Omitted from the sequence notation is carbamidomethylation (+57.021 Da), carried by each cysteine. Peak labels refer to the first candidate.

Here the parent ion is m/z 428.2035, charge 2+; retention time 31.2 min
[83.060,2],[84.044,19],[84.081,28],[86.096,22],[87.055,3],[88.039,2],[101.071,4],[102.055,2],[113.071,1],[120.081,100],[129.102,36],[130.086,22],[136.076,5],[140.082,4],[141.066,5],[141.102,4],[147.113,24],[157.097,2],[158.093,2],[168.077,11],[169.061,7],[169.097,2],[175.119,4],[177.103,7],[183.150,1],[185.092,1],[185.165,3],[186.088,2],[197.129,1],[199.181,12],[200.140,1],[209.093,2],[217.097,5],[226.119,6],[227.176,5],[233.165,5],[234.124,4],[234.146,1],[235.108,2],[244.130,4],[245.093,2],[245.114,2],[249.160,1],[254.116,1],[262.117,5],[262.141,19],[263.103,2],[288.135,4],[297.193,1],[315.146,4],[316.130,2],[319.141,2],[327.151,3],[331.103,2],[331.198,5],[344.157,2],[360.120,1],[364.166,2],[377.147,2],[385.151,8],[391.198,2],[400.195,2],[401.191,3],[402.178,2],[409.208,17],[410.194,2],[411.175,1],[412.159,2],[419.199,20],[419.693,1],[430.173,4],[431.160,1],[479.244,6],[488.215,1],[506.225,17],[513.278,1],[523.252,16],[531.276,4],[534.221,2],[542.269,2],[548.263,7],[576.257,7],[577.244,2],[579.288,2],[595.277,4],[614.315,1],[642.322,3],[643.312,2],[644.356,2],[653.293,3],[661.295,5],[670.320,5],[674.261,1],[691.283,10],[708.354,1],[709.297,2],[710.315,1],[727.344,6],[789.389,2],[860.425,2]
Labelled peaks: immonium F 120.08, y1-H2O+ 129.10, immonium K-NH3 84.08, y1+ 147.11, y1-NH3+ 130.09, parent-H2O++ 419.20, y2+ 262.14, immonium Q-NH3 84.04, y4-NH3+ 506.23, y3+ 409.21, y4+ 523.25, b2-H2O+ 168.08, b6-H2O+ 691.28, b5-H2O+ 576.26, b2-NH3+ 169.06, y6+ 727.34, FN internal 262.12, y5+ 670.32, y2-H2O+ 244.13, b3-H2O+ 315.15, FN-CO internal 234.12, b4-NH3+ 430.17, a1+ 101.07, y5-NH3++ 327.15, y5-NH3+ 653.29, immonium N 87.06, immonium D 88.04, a2+ 158.09, FD internal 263.10, NFD internal 377.15, b2+ 186.09, b3-NH3+ 316.13, b5-NH3+ 577.24, GFN internal 319.14, b6+ 709.30, y2-NH3+ 245.11, FD-CO internal 235.11, y3-H2O+ 391.20, parent-NH3++ 419.69, y6-NH3+ 710.32
Top candidate: QGFNFDK 0.99
PTMs: none
Chemical formula: C39H54N10O12
Calculated mass: 854.3923 Da
Precursor mass error: +0.2 ppm
Explained intensity: 68%
Bonds covered: 6 of 6
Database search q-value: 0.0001
Protein's organism: Pisum sativum
Neutral mass: 854.392 Da
Order not shown by the fragments: none

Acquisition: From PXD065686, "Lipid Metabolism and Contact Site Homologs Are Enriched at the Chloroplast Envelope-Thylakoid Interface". Organism(s): Lathyrus oleraceus. Conditions of this sample: material: chloroplast membrane fraction; extract: sucrose gradient membrane fraction, in-gel tryptic digest. The proteins had been digested by trypsin. Mass spectrometer used: Orbitrap Eclipse.